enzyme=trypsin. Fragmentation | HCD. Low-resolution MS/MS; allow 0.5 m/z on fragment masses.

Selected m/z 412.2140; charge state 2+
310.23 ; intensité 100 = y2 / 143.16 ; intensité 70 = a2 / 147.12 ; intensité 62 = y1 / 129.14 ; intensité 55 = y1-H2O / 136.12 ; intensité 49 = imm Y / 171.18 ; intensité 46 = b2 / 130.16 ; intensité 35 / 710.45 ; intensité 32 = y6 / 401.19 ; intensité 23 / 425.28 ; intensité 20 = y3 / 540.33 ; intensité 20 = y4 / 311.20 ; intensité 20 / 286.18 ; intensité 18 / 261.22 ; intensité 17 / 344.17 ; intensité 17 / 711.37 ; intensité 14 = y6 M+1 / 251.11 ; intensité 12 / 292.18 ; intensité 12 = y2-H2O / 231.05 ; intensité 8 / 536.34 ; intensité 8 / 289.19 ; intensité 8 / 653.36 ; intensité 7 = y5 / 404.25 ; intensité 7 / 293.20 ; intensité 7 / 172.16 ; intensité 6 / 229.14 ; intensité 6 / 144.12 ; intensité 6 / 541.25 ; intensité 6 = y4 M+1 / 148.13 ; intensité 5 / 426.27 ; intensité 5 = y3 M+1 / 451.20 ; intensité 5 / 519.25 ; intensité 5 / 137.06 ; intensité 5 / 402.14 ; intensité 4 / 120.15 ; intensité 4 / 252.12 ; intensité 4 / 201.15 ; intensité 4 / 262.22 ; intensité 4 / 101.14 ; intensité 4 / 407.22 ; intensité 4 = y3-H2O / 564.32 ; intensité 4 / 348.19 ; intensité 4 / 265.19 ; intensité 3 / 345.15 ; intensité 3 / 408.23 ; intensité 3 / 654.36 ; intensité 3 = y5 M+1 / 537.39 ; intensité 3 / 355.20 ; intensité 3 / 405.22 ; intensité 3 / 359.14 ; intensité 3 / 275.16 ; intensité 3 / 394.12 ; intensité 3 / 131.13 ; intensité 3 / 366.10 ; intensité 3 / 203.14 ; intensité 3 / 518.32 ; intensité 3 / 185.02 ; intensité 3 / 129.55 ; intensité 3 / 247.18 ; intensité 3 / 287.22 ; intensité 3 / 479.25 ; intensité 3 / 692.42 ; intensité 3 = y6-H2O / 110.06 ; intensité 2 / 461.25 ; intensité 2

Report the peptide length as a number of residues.
Its length is 7 residues.

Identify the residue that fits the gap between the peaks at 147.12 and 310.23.
Between the peaks lies a gap of 163.11, matching tyrosine (Y), for which the residue mass is 163.06.

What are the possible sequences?
1. LGLDDYK	0.99

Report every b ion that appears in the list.
b2.

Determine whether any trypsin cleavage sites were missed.
The peptide contains none.

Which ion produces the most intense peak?
At m/z 310.23 the ion is y2, which denotes the last 2 residues (YK), charge 1+.